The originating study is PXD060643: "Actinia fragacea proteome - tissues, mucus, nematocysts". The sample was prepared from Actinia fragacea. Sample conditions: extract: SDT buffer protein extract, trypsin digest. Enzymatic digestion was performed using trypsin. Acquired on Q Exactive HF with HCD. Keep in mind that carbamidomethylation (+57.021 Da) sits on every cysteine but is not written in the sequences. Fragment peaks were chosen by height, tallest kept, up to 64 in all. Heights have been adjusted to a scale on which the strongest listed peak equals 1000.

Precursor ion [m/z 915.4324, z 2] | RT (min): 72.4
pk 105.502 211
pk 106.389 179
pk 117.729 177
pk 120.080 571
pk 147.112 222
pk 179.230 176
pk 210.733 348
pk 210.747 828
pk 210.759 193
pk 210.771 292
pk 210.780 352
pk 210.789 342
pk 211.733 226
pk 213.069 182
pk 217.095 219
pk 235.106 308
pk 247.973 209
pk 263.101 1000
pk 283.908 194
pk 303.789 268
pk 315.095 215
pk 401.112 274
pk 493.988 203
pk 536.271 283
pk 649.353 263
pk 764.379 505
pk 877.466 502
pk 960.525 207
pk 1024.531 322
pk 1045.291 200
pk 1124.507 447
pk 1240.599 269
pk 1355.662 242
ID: FDVNNDTFLDLM[Oxidation]ELK
Match probability: 0.99
Modified residues: oxidation on M12
Precursor mass error: -2.8 ppm
Explained intensity: 41%
Protein match: EF-hand domain-containing protein D2-like (LOC116296524, A0A6P8HVH6)
Position in protein: 56-70
Observed mass: 1828.850 Da
Order taken from the database: F1-D2, V3-N5, D6-T7, M12-L14
Ion assignments: y1+ +K 147.11; y4+ +M[Oxidation]EL 536.27; y5+ +L 649.35; y6+ +D 764.38; y7+ +L 877.47; y8+ +F 1024.53; y10+ +DT 1240.60; b2+ +FD 263.10; a2+ 235.11; immonium F 120.08